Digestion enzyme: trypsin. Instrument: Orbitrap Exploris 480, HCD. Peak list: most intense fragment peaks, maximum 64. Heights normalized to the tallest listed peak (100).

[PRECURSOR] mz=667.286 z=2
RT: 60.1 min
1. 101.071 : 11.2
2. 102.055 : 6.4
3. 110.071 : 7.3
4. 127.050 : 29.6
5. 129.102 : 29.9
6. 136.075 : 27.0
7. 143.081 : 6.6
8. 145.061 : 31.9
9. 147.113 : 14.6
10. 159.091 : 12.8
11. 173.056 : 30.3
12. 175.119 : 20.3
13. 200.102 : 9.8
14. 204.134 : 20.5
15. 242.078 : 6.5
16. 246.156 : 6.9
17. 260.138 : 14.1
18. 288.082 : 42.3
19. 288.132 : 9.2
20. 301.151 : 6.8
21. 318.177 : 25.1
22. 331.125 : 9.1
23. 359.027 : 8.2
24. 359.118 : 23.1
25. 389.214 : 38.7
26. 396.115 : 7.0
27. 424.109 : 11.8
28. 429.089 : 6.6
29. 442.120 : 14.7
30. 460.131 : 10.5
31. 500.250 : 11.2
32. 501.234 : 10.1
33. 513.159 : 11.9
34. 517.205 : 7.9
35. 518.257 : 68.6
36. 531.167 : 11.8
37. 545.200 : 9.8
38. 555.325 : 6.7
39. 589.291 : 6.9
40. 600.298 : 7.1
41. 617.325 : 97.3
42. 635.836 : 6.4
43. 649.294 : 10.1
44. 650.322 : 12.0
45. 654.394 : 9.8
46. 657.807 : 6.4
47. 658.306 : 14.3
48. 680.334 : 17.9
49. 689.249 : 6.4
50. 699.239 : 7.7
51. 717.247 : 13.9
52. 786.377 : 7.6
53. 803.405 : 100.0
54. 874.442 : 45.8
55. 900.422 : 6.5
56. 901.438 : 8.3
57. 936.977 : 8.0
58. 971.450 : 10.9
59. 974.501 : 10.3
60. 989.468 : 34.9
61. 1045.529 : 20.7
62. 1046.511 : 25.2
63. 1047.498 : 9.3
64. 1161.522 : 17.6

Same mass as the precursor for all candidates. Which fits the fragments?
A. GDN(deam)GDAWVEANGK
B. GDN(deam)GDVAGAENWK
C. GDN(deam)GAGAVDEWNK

Answer: A

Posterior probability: 0.99
Fragment ions: y7 (803.405), y6 (617.325), y5 (518.257), y8 (874.442), b3 (288.082), y4 (389.214), y9 (989.468), a2 (145.061), b2 (173.056), y1-H2O (129.102), y3 (318.177), int(N(deam)GDA) (359.118), y2 (204.134), y11 (1161.522), b5-H2O (442.120), y1 (147.113), b7 (717.247), immonium W (159.091), b6-H2O (513.159), b6 (531.167), y5-H2O (500.250), y9-H2O (971.450), b5 (460.131), y5-NH3 (501.234), b7-H2O (699.239), y7-NH3 (786.377), y6-NH3 (600.298), y3-NH3 (301.151), a7 (689.249), immonium E (102.055)